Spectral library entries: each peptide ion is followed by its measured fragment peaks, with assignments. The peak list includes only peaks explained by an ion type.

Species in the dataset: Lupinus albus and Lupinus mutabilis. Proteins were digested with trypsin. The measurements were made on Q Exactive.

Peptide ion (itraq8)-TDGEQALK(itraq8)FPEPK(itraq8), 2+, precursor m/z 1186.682
305.212 [15] <tag ion>
406.261 [9] <b1>
451.317 [13] <y1>
521.287 [51] <b2>
548.371 [100] <y2>
659.401 [5] <y3-H2O>
707.351 [15] <b4>
726.419 [5] <b8++>
774.465 [61] <y4>
799.956 [8] <b9++>
835.407 [19] <b5>
878.453 [4] <a6>
903.514 [5] <y5-H2O>
906.445 [27] <b6>
912.997 [14] <b11++>
921.531 [35] <y5>
926.543 [14] <y11++>
1001.520 [4] <b7-H2O>
1019.530 [26] <b7>
1177.673 [34] <parent-H2O++>
1353.833 [10] <y6>
1423.828 [5] <a8>
1451.827 [33] <b8>
1466.916 [6] <y7>
1570.909 [8] <a9>
1598.896 [34] <b9>
1824.989 [28] <b11>
Reliability: 99%

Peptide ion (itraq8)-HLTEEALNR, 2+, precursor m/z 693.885
110.074 [40] <Imm-H>
175.121 [51] <y1>
272.137 [16] <y2-NH3>
289.164 [8] <y2>
305.212 [53] <tag ion>
414.277 [35] <a1>
442.271 [71] <b1>
457.750 [16] <b5++>
473.287 [33] <y4>
493.267 [23] <b6++>
555.354 [19] <b2>
602.328 [21] <y5>
685.384 [39] <parent-NH3++>
731.371 [13] <y6>
832.419 [53] <y7>
914.485 [14] <b5>
945.502 [100] <y8>
985.522 [14] <b6>
Reliability: 99%

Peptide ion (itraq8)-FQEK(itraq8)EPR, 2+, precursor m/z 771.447
175.121 [19] <y1>
255.147 [10] <y2-NH3>
272.174 [100] <y2>
305.211 [18] <tag ion>
401.218 [5] <y3>
452.280 [28] <b1>
580.342 [12] <b2>
635.867 [8] <b5++>
709.383 [16] <b3>
762.932 [55] <parent-NH3++>
833.512 [20] <y4>
962.555 [13] <y5>
1090.613 [35] <y6>
1270.720 [31] <b5>
Reliability: 99%